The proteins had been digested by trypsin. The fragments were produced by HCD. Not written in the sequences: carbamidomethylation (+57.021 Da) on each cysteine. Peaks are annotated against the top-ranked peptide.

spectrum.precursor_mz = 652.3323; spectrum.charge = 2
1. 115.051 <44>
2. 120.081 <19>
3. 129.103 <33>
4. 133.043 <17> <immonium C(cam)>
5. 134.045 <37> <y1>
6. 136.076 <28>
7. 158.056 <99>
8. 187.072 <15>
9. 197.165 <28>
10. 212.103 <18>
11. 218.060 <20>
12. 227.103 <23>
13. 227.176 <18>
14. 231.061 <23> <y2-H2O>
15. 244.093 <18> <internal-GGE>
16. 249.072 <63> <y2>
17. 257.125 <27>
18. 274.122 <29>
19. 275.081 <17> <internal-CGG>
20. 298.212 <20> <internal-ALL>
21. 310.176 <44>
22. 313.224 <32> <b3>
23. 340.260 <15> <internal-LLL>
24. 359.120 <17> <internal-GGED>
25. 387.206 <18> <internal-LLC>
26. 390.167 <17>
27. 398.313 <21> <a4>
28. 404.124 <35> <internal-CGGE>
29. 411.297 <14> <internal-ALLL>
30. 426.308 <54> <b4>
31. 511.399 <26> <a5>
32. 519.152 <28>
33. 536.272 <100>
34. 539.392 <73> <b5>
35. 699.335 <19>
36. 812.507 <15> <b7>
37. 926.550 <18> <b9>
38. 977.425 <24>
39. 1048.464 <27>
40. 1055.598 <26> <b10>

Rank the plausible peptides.
KALLLLCGGEDD (99%)

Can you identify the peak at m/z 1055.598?
Peak m/z 1055.598 -> b10: the first 10 residues (KALLLLCGGE), charge 1+.

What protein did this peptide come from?
Annexin A5 (Anxa5, P48036), residues 308 to 319.

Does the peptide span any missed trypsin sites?
1 skipped, after K1.